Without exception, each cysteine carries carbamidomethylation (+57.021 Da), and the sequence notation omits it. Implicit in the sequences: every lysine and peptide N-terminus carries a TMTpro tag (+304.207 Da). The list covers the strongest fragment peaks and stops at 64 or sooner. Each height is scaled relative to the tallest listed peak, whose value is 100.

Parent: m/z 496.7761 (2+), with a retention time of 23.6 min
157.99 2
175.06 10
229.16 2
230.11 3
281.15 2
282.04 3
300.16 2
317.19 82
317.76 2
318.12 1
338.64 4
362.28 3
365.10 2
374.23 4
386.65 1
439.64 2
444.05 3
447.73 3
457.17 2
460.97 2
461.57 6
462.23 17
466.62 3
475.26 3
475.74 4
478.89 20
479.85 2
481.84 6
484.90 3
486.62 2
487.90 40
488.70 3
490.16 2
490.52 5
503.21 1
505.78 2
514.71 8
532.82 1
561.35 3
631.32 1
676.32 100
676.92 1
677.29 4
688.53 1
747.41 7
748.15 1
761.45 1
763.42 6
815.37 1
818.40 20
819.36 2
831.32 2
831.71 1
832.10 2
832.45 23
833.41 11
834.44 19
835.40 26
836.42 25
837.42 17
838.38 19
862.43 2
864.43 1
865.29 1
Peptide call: GQADAAR (confidence 99%)
Modifications: only the fixed ones; Calculated monoisotopic mass: 991.5371 Da; Precursor mass error: +0.5 ppm; Matched intensity: 51%; Bond coverage: 6 of 6; Protein match: Aspartyl/glutamyl-tRNA(Asn/Gln) amidotransferase subunit B (gatB, A0A291QGN3); Residues: 484-490; Measured neutral mass: 991.538 Da
Peak annotations: 676.32 b4, 317.19 y3, 487.90 prec-H2O^2, 818.40 b6, 462.23 a2, 175.06 y1, 747.41 b5, 362.28 b1, 561.35 b3, 490.16 b2, 819.36 b6 isotope

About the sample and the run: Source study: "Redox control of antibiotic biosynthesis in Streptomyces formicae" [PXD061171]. The sample derives from Streptomyces formicae. The sample: material: whole-cell biomass; medium: SFM agar; time: 5 days growth. Digestion enzyme: trypsin. Instrument = Orbitrap Eclipse; fragmentation = CID. Fragment masses are of low resolution, good to about 0.5 m/z.